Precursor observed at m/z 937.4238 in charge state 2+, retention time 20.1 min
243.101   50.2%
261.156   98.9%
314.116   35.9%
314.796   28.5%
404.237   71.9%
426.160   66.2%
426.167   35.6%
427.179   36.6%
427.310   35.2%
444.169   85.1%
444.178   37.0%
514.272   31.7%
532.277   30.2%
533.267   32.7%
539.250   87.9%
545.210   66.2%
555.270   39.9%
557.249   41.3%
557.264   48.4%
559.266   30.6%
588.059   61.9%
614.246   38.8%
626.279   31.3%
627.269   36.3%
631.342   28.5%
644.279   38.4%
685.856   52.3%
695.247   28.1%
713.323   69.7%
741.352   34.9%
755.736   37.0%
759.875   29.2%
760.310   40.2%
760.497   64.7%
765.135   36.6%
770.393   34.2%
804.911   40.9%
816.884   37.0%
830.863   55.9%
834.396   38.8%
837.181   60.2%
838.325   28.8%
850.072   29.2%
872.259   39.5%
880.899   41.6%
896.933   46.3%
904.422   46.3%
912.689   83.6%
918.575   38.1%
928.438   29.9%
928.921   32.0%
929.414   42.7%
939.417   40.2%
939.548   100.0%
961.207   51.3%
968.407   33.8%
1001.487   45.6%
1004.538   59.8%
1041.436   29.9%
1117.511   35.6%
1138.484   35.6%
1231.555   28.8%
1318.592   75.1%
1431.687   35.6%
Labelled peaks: 261.156: y2 | 532.277: y5 | 631.342: y6 | 904.422: y9 | 1001.487: y10 | 880.899: y18++ | 243.101: b2 | 444.169: b4 | 557.264: b5 | 644.279: b6 | 1041.436: b11 | 514.272: y5-H2O | 426.160: b4-H2O | 539.250: b5-H2O | 626.279: b6-H2O | 627.269: b6-NH3 | 1138.484: b12-H2O | 928.921: p-NH3++
Peptide call: [+42.0106]-AENSLSDGGPADSVEAAKN - high, 99%
Mods: acetylation on the N-terminus | Formula: C75H120N22O34 | Monoisotopic mass: 1872.8337 Da | Mass error: -0.4 ppm | Share of listed intensity explained: 30% | Cleavages seen: 11 of 18 | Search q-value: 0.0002

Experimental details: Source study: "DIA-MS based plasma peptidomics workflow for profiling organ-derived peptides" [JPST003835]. Taxon: Mus musculus. Experimental condition: material: liver; extract: endogenous peptide extract. The spectra come from peptides that were not subjected to protease digestion. Tandem mass spectra were obtained on timsTOF HT.